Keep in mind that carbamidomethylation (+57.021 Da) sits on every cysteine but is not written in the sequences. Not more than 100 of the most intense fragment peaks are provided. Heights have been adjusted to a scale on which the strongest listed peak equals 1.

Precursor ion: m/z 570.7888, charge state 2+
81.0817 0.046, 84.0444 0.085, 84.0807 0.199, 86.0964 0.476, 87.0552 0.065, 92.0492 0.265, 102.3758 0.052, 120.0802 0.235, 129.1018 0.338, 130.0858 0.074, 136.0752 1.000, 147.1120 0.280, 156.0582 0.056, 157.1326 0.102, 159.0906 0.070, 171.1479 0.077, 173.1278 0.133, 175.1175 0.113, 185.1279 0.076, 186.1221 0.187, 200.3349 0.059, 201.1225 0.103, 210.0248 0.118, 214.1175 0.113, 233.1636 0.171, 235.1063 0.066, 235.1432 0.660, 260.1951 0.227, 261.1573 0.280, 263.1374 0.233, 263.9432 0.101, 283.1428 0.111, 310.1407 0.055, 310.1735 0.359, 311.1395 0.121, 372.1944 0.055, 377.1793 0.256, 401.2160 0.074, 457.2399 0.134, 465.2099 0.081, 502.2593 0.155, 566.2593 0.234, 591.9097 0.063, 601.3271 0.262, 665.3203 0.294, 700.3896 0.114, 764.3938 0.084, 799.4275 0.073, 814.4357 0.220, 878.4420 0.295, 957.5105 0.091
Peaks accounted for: 147.1120 [y(1)] | 261.1573 [y(3)] | 465.2099 [y(5)] | 566.2593 [y(6)] | 665.3203 [y(7)] | 764.3938 [y(8)] | 878.4420 [y(9)] | 263.1374 [b(2)] | 377.1793 [b(3)] | 129.1018 [y(1)-H2O] | 130.0858 [y(1)-NH3] | 186.1221 [y(2)-H2O] | 502.2593 [y(6)-CH4SO] | 601.3271 [y(7)-CH4SO] | 700.3896 [y(8)-CH4SO] | 814.4357 [y(9)-CH4SO] | 235.1432 [a(2)] | 173.1278 [internal-VT-CO] | 201.1225 [internal-VT] | 214.1175 [internal-VN] | 84.0807 [immonium K-NH3] | 87.0552 [immonium N] | 136.0752 [immonium Y]
Peptide: YVNVVTGM(+15.99)GGK, probability 99%
PTMs: oxidation on M8; Chemical formula: C49H81N13O16S; Theoretical neutral mass: 1139.5645 Da; Share of listed intensity explained: 62%; Bonds covered: 7 of 10; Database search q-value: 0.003; Measured neutral mass: 1139.563 Da

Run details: Sample conditions: organism: bacterioplankton community (unclassified bacteria); material: seawater, 0.2-3 µm filter fraction (free-living bacteria); setting: coastal North Sea, 1 m depth, spring phytoplankton bloom; time: sampling day 7; time of day: 9 pm (late); fraction: gel slice 19. Protein cleavage by trypsin. MS2 spectra: HCD, acquired on Q Exactive.